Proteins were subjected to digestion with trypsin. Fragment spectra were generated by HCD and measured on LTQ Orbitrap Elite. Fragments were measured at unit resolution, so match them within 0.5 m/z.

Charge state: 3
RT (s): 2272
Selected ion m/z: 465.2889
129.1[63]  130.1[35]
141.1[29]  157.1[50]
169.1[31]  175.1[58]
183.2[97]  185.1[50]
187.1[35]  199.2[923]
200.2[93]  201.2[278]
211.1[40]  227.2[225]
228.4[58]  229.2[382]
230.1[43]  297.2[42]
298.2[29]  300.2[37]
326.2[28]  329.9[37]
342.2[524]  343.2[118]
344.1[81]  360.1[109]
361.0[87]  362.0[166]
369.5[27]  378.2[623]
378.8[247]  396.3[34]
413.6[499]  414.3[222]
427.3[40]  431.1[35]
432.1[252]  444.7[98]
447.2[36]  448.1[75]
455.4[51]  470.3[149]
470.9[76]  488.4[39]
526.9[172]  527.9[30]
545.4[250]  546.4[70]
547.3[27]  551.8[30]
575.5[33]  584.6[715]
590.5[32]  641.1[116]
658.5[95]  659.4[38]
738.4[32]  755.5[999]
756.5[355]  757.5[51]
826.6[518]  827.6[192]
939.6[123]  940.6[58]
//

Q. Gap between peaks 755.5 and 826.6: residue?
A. The two peaks differ by 71.1; this matches alanine (A), residue mass 71.0.

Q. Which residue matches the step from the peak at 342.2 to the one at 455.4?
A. Subtraction gives 113.2, which matches the residue mass of leucine or isoleucine (L/I) (113.1).

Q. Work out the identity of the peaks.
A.
y1: 175.1
y4: 488.4
y5: 545.4
y6: 658.5
y6++: 329.9
y7: 755.5
y7++: 378.2
y8: 826.6
y8++: 413.6
y9: 939.6
y10++: 526.9
y11++: 584.6
y12++: 641.1
b2: 227.2
b3: 342.2
b4: 455.4
y7-NH3: 738.4
a2: 199.2
y3 or b7-H2O++: 360.1
y9++ or y4-H2O: 470.3
y6 13C: 659.4
y7 13C: 756.5
y8 13C: 827.6
y9 13C: 940.6

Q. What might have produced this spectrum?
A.
1. LIDLIAPIGKGQR (99%)

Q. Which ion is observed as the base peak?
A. The ion y7 accounts for m/z 755.5: the last 7 residues (PIGKGQR), charge 1+.

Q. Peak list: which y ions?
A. y1, y4, y5, y6, y7, y8, y9, y10, y11 and y12.

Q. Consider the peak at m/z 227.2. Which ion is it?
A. mz=227.2; ion=b2; description=the first 2 residues (LI), charge 1+

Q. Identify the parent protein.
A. Transcription termination factor Rho (rho, B8I1N0, Ruminiclostridium cellulolyticum), residues 423 to 435.